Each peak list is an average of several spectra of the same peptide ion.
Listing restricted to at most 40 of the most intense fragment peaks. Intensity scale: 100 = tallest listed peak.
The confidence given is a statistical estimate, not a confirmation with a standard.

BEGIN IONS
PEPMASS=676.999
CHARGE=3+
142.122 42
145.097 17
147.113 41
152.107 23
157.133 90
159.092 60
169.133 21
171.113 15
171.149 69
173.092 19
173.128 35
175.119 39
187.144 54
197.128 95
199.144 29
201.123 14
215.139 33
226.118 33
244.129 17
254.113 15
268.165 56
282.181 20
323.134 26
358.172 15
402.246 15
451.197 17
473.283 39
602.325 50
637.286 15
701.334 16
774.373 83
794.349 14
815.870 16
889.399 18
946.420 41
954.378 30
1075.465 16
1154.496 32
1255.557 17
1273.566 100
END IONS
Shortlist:
- LTAINDKPTEGN[+0.9840]GDEALNR (prob. 99%)
Calculated monoisotopic mass: 2027.9760 Da
Peak labels:
175.119  y1
402.246  y3
473.283  y4
602.325  y5
774.373  y7
889.399  y8
946.420  y9
1075.465  y10
1273.566  y12
637.286  y12(2+)
701.334  y13(2+)
815.870  y15(2+)
215.139  b2
1255.557  y12-H2O
197.128  b2-H2O
268.165  b3-H2O
187.144  a2
145.097  int(TA-CO)
173.092  int(TA)
244.129  int(DK)
358.172  int(NDK)

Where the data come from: The sample is from Escherichia coli. Fragmentation | HCD.